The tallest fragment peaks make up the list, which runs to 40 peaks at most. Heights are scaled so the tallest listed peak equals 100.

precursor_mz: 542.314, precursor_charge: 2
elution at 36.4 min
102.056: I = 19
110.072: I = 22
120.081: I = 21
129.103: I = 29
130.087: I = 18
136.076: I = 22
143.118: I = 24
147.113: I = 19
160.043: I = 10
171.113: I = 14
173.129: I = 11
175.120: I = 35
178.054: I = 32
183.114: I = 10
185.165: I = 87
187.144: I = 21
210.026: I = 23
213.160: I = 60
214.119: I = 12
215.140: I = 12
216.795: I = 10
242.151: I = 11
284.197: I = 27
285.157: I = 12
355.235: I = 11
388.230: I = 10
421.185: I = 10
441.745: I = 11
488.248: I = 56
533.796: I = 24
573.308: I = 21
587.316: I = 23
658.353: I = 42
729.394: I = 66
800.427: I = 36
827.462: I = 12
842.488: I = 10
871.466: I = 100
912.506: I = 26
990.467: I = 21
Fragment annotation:
102.056 → imm(E)
143.118 → int. VA-CO
171.113 → int. VA
175.120 → y1
185.165 → a2
213.160 → b2
214.119 → int. AAA
242.151 → int. VAA
284.197 → b3
285.157 → y5-H2O 2+
355.235 → b4
488.248 → y4
533.796 → precursor-NH3 2+
587.316 → y5
658.353 → y6
729.394 → y7
800.427 → y8
871.466 → y9
Peptide matches: {"LVAAAAVPSER": "99%"}
PTMs: none | Chemical formula: C47H82N14O15 | Monoisotopic mass: 1082.6084 Da | Explained intensity: 63%

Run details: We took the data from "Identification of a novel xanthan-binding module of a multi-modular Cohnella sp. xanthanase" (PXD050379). The material is from Cohnella sp. Sample conditions: strain: 56 VKM B-36720; genome: JAZDQE000000000; material: culture supernatant (secretome); extract: in-gel tryptic digest. Enzyme: trypsin. MS instrument: Q Exactive HF | fragmentation: HCD.